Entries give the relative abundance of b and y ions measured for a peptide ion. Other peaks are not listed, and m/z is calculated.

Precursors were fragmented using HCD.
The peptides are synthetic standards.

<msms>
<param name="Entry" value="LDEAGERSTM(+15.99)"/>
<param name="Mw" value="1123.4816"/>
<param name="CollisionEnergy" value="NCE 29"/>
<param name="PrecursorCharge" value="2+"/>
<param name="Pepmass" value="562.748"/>
<MZ>166.053 229.118 267.101 358.161 510.234 639.277 696.298 767.335 896.378 959.443 1011.405</MZ>
<intensity>32 99 5 30 10 9 100 77 69 11 55</intensity>
<annotation>"y1+" "b2+" "y2+" "b3+" "y4+" "y5+" "y6+" "y7+" "y8+" "b9+" "y9+"</annotation>
</msms>

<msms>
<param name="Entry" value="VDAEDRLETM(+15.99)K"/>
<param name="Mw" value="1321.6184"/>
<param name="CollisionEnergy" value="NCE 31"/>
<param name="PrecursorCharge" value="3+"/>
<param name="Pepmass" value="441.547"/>
<MZ>147.113 215.103 286.140 294.148 395.196 397.215 415.182 454.729 519.250 524.238 554.769 612.282 637.323 793.424 908.451 1037.493</MZ>
<intensity>26 33 2 11 14 9 2 17 12 3 70 100 2 2 3 2</intensity>
<annotation>"y1+" "b2+" "b3+" "y2+" "y3+" "y6++" "b4+" "y7++" "y8++" "y4+" "y9++" "y10++" "y5+" "y6+" "y7+" "y8+"</annotation>
</msms>

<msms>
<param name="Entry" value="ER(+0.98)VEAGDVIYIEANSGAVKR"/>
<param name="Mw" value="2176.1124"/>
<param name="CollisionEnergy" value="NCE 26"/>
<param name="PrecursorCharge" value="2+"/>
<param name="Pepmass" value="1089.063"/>
<MZ>175.119 287.135 386.203 515.246 617.373 731.416 758.332 802.453 857.400 896.465 931.496 946.000 970.484 1044.580 1207.643 1246.631 1320.727 1419.795 1534.822 1591.844 1662.881</MZ>
<intensity>12 34 14 15 14 12 15 31 30 34 60 70 15 41 100 12 71 33 12 42 27</intensity>
<annotation>"y1+" "b2+" "b3+" "b4+" "y6+" "y7+" "b7+" "y8+" "b8+" "y17++" "y9+" "y18++" "b9+" "y10+" "y11+" "b11+" "y12+" "y13+" "y14+" "y15+" "y16+"</annotation>
</msms>

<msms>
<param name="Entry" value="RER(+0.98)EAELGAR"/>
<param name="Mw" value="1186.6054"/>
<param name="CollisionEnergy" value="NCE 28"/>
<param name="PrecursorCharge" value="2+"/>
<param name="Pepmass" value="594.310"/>
<MZ>175.119 246.156 286.151 303.178 386.683 416.262 443.236 471.736 572.279 616.341 643.316 745.384 772.358 885.442 902.469 942.464 1013.501 1031.512</MZ>
<intensity>61 2 34 6 2 100 4 8 21 37 6 27 60 18 5 12 18 13</intensity>
<annotation>"y1+" "y2+" "b2+" "y3+" "b6++" "y4+" "b3+" "b8++" "b4+" "y6+" "b5+" "y7+" "b6+" "b7+" "y8+" "b8+" "b9+" "y9+"</annotation>
</msms>

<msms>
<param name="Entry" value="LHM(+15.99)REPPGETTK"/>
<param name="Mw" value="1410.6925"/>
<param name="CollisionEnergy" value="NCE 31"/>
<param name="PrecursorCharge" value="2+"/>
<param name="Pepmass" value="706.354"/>
<MZ>147.113 248.160 251.150 349.208 532.253 649.812 683.329 729.378 1063.499 1161.557 1164.547</MZ>
<intensity>44 52 70 64 19 47 100 93 52 19 15</intensity>
<annotation>"y1+" "y2+" "b2+" "y3+" "b9++" "y11++" "b5+" "y7+" "b9+" "y10+" "b10+"</annotation>
</msms>